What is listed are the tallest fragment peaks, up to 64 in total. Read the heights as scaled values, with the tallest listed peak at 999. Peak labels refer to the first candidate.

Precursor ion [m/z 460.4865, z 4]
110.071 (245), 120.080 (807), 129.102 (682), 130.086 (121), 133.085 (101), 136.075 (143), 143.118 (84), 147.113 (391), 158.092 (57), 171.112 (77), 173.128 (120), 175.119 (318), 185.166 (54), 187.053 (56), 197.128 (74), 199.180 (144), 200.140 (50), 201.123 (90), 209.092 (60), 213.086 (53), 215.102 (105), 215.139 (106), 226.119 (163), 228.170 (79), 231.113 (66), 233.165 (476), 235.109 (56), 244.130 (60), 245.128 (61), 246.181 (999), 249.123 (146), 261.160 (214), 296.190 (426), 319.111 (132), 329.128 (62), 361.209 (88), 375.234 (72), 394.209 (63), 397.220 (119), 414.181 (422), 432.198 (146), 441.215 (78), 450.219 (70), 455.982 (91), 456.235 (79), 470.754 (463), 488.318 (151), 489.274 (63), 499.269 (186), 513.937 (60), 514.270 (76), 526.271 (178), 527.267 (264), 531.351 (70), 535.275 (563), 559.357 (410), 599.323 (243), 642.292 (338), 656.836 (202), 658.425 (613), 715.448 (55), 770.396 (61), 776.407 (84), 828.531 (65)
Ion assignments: no ion series assigned
First choice: no reliable match
Precursor neutral mass: 1837.917 Da

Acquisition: Species sampled: Homo sapiens. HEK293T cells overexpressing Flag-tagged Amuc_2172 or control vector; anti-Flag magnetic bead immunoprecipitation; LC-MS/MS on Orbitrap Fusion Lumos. Sample details: strain: HEK293T; material: cells; genotype: overexpression of Flag-tagged Amuc_2172; treatment: bait: Flag-Amuc_2172; extract: anti-Flag immunoprecipitation. Digestion protease: trypsin. Which instrument and fragmentation? Orbitrap Fusion Lumos and HCD.